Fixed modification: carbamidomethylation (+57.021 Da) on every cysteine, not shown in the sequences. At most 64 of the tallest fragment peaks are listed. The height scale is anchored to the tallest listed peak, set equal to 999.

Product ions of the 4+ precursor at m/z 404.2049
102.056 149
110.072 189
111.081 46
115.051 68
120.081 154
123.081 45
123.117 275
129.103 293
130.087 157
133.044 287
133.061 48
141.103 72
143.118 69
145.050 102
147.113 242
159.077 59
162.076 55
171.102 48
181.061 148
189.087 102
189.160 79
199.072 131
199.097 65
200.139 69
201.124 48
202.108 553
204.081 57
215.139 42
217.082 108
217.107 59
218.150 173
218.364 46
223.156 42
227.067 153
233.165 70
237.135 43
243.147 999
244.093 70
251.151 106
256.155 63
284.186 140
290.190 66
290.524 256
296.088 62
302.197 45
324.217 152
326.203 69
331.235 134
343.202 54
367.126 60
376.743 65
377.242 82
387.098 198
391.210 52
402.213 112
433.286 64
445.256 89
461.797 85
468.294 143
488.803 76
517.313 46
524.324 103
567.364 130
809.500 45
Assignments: a1 = 102.056 | H immonium = 110.072 | y1-18 = 129.103 | y1-17 = 130.087 | C(cam) immonium = 133.044 | y1 = 147.113 | y2-18 = 200.139 | y2-17 = 201.124 | a2 = 217.082 | y2 = 218.150 | b2-18 = 227.067 | y5(2+) = 284.186 | y3 = 331.235 | b3-18 = 387.098 | y7(2+) = 461.797 | y4 = 468.294 | y8-18(2+) = 517.313 | y5 = 567.364 | y6 = 809.500
ID: EDCASELK(gg)VHLAK (99%)
PTMs: a diglycine remnant of ubiquitin on K8; Molecular formula: C67H112N20O24S; Precursor mass error: +1.6 ppm; Explained intensity: 35%; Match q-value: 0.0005; Source protein: Centromere protein M (CENPM, Q9NSP4); Species: Homo sapiens; Measured neutral mass: 1612.790 Da; Residues the ladder does not order: E1-E6

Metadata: The sample analysed here came from Homo sapiens. The study develops a data-independent acquisition workflow for antibody-enriched diGly (ubiquitin remnant) peptides and applies it to TNF signaling and the circadian ubiquitinome in human cell lines. Peptides were generated by digestion with trypsin. The spectra come from Q Exactive, and fragmentation was by HCD.